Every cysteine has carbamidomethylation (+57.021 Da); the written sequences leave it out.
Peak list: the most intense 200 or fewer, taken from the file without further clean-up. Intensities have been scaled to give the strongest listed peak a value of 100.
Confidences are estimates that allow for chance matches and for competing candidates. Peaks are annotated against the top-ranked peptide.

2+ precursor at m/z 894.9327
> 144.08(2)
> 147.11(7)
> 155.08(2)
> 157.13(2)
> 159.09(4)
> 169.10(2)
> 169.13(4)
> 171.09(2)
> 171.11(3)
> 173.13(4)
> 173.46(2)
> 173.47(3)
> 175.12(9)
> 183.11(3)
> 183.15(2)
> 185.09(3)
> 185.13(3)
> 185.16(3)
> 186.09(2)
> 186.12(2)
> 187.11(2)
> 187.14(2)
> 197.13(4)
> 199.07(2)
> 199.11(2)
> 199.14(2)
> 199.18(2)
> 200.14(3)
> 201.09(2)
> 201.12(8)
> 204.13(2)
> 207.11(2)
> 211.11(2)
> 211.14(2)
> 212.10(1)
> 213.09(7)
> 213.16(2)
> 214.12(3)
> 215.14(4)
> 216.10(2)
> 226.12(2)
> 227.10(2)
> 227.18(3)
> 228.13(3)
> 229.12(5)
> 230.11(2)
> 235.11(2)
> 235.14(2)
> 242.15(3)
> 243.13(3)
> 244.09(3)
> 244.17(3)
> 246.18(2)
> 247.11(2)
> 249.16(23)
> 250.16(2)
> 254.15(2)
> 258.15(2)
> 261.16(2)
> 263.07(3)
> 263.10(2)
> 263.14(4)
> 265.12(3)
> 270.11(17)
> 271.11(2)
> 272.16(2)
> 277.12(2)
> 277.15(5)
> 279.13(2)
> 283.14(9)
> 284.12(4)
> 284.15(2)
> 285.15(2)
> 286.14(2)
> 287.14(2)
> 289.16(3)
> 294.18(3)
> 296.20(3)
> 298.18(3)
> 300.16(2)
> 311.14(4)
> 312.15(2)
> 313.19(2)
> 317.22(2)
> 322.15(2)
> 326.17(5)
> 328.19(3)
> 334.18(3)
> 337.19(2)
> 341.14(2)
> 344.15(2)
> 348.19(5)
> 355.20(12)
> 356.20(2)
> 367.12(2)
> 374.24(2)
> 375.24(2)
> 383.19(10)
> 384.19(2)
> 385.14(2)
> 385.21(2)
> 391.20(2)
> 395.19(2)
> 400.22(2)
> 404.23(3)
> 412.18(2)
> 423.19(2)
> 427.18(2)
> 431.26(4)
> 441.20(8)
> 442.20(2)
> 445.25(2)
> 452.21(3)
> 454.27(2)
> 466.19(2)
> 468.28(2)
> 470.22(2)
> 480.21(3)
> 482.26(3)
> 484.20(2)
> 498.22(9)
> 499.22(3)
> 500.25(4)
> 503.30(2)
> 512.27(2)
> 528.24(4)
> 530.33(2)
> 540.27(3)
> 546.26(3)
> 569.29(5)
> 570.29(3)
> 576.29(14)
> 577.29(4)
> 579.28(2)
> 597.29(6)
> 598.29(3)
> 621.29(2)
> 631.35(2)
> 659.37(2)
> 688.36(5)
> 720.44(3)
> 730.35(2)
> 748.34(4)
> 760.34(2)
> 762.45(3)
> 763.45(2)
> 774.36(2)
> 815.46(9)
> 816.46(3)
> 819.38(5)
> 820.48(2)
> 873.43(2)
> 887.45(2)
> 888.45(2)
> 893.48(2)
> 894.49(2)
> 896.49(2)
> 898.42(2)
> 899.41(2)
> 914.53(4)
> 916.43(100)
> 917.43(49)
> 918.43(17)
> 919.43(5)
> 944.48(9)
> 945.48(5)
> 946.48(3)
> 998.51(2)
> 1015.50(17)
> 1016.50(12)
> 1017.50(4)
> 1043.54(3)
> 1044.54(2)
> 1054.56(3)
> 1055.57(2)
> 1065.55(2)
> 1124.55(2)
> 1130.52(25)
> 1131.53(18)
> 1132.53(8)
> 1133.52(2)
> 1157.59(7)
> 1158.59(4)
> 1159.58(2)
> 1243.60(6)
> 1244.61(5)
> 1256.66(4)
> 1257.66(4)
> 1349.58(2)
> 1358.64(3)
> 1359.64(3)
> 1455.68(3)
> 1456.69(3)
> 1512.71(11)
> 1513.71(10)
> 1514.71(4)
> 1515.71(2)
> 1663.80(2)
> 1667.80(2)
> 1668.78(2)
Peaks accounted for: 175.12 y1 +R, 289.16 y3 +GG, 445.25 y5 +GV, 576.29 y6 +M, 748.34 y8 +GD, 819.38 y9 +A, 916.43 y10 +P, 1015.50 y11 +V, 1130.52 y12 +D, 1243.60 y13 +I, 1358.64 y14 +D, 1455.68 y15 +P, 1512.71 y16 +G, 277.15 b2 +YI, 334.18 b3 +G, 546.26 b5 +PD, 774.36 b7 +ID, 873.43 b8 +V, 898.42 y10-H2O, 899.41 y10-NH3, 528.24 b5-H2O, 249.16 a2, 155.08 internal GP, 169.10 internal PA, 169.13 internal VP-CO, 171.11 internal IG, 185.09 internal PD-CO, 197.13 internal VP, 201.12 internal DI-CO, 213.09 internal PD, 214.12 internal GVG, 226.12 internal PAG, 229.12 internal DI, 244.09 internal AGD, 270.11 internal GPD, 312.15 internal DVP, 326.17 internal PDI, 328.19 internal IDV, 341.14 internal PAGD, 344.15 internal DID, 383.19 internal IGPD, 441.20 internal PDID, 540.27 internal PDIDV, 250.16 a2 isotope, 271.11 internal GPD isotope, 384.19 internal IGPD isotope, 442.20 internal PDID isotope, 577.29 y6 isotope, 917.43 y10 isotope, 918.43 y10 2nd isotope, 919.43 y10 3rd isotope, 1016.50 y11 isotope, 1017.50 y11 2nd isotope, 1131.53 y12 isotope, 1132.53 y12 2nd isotope, 1133.52 y12 3rd isotope, 1244.61 y13 isotope, 1359.64 y14 isotope, 1456.69 y15 isotope, 1513.71 y16 isotope, 1514.71 y16 2nd isotope, 1515.71 y16 3rd isotope
Candidates, best first:
1. YIGPDIDVPAGDMGVGGR (almost certain)
Modifications: none | Elemental formula: C77H121N21O26S | Theoretical neutral mass: 1787.8512 Da | Bond coverage: 13 of 17 | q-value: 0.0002 | Precursor neutral mass: 1787.851 Da

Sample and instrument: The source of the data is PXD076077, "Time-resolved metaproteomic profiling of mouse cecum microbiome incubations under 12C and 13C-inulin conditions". Protease used: trypsin. Acquisition: HCD on Orbitrap Fusion.